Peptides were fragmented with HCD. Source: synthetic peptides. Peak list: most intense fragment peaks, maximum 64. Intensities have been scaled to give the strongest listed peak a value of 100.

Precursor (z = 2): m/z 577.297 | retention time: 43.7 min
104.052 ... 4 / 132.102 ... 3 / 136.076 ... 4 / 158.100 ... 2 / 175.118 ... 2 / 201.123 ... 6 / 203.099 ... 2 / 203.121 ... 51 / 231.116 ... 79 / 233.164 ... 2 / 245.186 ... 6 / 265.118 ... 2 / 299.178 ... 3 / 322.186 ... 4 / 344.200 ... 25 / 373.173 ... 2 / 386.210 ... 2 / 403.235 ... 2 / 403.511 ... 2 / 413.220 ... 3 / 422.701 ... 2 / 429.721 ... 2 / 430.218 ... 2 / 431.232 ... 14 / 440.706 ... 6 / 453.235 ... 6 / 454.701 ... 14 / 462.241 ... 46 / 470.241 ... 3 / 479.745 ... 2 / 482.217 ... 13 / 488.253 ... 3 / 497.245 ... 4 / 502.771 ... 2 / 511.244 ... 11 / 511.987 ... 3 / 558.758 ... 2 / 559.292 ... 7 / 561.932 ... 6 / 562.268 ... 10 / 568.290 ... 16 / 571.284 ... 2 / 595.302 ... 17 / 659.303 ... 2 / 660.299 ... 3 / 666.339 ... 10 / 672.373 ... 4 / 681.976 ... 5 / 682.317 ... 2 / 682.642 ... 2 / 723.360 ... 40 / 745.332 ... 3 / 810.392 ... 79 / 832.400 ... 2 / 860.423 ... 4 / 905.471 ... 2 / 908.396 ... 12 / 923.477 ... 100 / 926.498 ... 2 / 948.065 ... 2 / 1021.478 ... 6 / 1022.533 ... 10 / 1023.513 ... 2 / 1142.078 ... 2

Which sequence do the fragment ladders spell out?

The neutral mass of the precursor (m/z 577.297, 2+) is 1152.579 Da.

y series, C-terminal residue first, counted from water plus a proton (19.018):
y1 175.118: +156.100 = R
y2 322.186: +147.068 = F
y3 482.217: +160.031 = C(+57.02)
y4 595.302: +113.085 = L/I
y5 666.339: +71.037 = A
y6 723.360: +57.021 = G
y7 810.392: +87.032 = S
y8 923.477: +113.085 = L/I
Subtract the last y ion from the whole peptide (MH+): 230.11 = perhaps E + T, or M + V (order unknown)

Reading from the N-terminal end, the b series starts at a proton (1.007):
b2 231.116: +230.109 = perhaps E + T, or M + V (order unknown)
b3 344.200: +113.084 = L/I
b4 431.232: +87.032 = S
b5 488.253: +57.021 = G
b6 559.292: +71.039 = A
b7 672.373: +113.081 = L/I
b8 832.400: +160.027 = C(+57.02)
From the final b ion to the whole peptide (MH+ minus water): 303.18 = perhaps F + R (order unknown)

These steps get as far as [230.109 Da]LSGALC(cam)FR, leaving the gaps open. Mass does not tell L from I, so L stands for either.

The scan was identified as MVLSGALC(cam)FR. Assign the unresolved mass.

The gap of 230.109 is MV, calculated 230.109.
Its calculated mass is 1152.578 Da, and the precursor gives 1152.579.

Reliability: 99%
Marked peaks:
104.052: imm(M)
175.118: y1
201.123: int(LS)
203.121: a2
231.116: b2
322.186: y2
344.200: b3
403.235: a4
413.220: b4-H2O
431.232: b4
453.235: y8-H2O^2
462.241: y8^2
470.241: b5-H2O
482.217: y3
488.253: b5
502.771: y9-H2O^2
559.292: b6
568.290: prec-H2O^2
595.302: y4
666.339: y5
672.373: b7
723.360: y6
810.392: y7
832.400: b8
905.471: y8-H2O
923.477: y8